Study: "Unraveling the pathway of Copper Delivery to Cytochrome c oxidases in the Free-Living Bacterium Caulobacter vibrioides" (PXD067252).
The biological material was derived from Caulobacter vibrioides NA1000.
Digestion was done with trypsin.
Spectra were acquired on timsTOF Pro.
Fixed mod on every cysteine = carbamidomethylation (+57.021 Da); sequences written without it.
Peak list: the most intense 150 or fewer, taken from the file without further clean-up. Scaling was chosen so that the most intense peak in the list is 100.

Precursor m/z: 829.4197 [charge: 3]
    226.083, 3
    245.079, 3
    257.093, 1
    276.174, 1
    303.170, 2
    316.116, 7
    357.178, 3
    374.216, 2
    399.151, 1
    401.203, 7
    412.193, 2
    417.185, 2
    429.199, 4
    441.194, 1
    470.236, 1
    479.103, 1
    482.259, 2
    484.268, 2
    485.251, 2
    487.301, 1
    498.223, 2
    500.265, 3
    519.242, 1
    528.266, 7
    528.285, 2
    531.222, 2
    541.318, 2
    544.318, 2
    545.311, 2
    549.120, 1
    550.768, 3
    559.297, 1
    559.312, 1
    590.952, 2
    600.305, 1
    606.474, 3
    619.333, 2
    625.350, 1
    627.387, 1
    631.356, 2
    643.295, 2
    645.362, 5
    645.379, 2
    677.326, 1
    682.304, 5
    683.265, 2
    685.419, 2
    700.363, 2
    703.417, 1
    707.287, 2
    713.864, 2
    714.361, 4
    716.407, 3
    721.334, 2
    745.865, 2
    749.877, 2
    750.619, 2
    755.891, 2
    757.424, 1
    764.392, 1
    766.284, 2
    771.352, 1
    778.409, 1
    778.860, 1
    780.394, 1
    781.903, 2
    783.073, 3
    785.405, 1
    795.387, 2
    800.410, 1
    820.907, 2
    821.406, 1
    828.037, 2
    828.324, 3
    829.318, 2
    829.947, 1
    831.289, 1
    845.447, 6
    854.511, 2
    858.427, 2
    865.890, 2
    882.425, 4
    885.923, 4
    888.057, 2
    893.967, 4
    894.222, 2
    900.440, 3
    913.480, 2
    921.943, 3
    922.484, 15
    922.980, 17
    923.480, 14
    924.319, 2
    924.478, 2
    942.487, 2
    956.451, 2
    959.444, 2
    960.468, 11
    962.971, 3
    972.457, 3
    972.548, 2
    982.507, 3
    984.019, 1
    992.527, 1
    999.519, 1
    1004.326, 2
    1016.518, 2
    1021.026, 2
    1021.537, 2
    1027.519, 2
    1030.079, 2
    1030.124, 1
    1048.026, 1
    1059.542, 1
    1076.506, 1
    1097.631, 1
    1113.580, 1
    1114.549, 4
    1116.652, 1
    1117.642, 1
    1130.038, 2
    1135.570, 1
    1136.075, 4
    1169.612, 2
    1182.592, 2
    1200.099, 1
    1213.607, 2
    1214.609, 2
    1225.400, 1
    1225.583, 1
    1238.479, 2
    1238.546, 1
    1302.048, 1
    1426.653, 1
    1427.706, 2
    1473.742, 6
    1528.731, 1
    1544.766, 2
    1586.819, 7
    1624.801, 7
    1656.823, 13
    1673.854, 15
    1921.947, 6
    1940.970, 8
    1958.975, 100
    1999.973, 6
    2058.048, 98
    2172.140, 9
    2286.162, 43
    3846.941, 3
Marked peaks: 1958.975 [y18], 2058.048 [y19], 2286.162 [y21], 922.980 [y17²⁺ iso1], 922.484 [y17²⁺], 1673.854 [y15], 923.480 [y17²⁺ iso2], 1656.823 [y15-NH3], 960.468 [y9], 1940.970 [y18-H2O], 316.116 [b3], 401.203 [a4], 528.266 [b5], 1624.801 [b15-NH3], 1586.819 [y14], 1999.973 [b19], 845.447 [y8], 1473.742 [y13], 682.304 [b7-H2O], 645.362 [y6], 893.967 [y16²⁺], 714.361 [b13²⁺], 429.199 [b4], 885.923 [b16²⁺], 882.425 [b9-H2O], 962.971 [b18-H2O²⁺], 900.440 [b9], 716.407 [y7], 245.079 [internal ED], 374.216 [y3], 795.387 [b8-H2O], 1021.537 [y19-NH3²⁺ iso1], 544.318 [y5], 1169.612 [b11], 643.295 [b6], 1427.706 [b13], 913.480 [y17-H2O²⁺], 1021.026 [y19-NH3²⁺], 487.301 [y4], 1048.026 [b20-H2O²⁺], 785.405 [y14-NH3²⁺], 1059.542 [y10]
Peptide call: AEDLVDGLSIREEVDEATGIAQR
Estimated confidence: secure
Modifications: none; Elemental formula: C103H172N30O41; Theoretical neutral mass: 2485.2296 Da; Precursor error: +3.1 ppm; Share of listed intensity explained: 69%; Precursor neutral mass: 2485.237 Da; Residues whose order the peaks leave open: A1-E2, A21-R23